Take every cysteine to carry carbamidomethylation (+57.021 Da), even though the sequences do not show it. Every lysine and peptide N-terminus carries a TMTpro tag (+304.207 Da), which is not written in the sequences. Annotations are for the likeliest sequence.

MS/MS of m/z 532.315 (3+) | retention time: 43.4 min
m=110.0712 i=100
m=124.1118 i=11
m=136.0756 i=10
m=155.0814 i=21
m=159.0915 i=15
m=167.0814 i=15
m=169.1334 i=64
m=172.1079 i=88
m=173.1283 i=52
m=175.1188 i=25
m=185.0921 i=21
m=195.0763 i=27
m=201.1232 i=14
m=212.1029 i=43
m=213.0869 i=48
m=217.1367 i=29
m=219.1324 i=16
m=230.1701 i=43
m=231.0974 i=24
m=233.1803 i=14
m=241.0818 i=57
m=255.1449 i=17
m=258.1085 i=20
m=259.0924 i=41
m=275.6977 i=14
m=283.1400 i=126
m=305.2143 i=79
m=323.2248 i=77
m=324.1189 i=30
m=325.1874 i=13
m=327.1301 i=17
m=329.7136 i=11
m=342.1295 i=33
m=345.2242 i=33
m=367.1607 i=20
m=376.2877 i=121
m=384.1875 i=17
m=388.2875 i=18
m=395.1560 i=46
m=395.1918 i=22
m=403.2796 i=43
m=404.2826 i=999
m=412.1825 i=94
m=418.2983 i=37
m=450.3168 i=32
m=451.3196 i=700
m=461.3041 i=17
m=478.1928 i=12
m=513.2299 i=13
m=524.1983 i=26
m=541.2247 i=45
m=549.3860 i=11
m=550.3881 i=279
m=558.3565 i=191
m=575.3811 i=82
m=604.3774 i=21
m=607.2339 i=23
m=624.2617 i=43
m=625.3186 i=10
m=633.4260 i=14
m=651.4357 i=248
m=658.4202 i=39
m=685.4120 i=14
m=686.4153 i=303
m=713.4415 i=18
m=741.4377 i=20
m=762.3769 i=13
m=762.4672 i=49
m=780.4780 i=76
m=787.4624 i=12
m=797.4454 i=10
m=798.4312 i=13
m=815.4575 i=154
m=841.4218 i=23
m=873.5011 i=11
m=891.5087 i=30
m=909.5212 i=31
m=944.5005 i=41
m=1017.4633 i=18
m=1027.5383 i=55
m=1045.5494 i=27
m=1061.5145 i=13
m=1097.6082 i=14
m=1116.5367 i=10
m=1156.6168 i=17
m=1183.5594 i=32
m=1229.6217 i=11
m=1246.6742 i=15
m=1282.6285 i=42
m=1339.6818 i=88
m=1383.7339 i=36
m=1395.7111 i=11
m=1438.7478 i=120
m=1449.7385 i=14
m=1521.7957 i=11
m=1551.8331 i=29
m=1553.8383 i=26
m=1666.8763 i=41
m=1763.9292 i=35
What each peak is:
  451.3196 y1 +K
  550.3881 y2 +V
  275.6977 y2++
  651.4357 y3 +T
  780.4780 y4 +E
  909.5212 y5 +E
  404.2826 b1 +V
  558.3565 b3 +PG
  686.4153 b4 +Q
  815.4575 b5 +E
  944.5005 b6 +E
  1045.5494 b7 +T
  633.4260 y3-H2O
  762.4672 y4-H2O
  891.5087 y5-H2O
  797.4454 b5-H2O
  798.4312 b5-NH3
  1027.5383 b7-H2O
  376.2877 a1
  658.4202 a4
  787.4624 a5
  155.0814 int PG
  173.1283 int TV-CO
  201.1232 int TV
  213.0869 int ET-H2O
  231.0974 int ET
  241.0818 int EE-H2O
  258.1085 int QE
  259.0924 int EE
  283.1400 int PGQ
  412.1825 int PGQE
  541.2247 int PGQEE
  305.2143 whole tag
Candidate peptides:
1. VPGQEETVK (almost certain)
Formula: C58[13C]14H121N13[15N]4O22
Calculated mass: 1593.9223 Da
Bond coverage: 7 of 8
Protein's organism: Rattus norvegicus
Residues the ladder does not order: P2-G3

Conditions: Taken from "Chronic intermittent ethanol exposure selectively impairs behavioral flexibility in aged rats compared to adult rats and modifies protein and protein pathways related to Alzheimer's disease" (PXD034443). Sample from Rattus norvegicus. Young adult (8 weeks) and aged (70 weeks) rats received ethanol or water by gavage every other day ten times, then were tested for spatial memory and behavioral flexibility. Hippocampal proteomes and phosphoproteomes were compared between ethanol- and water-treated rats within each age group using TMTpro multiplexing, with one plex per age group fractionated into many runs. Conditions of this sample: material: hippocampus; time: young adult (8 weeks old at start); tmt mix: ethanol gavage and water gavage rats; fraction: 21. Enzyme used for proteolysis: trypsin. Instrument: Q Exactive HF.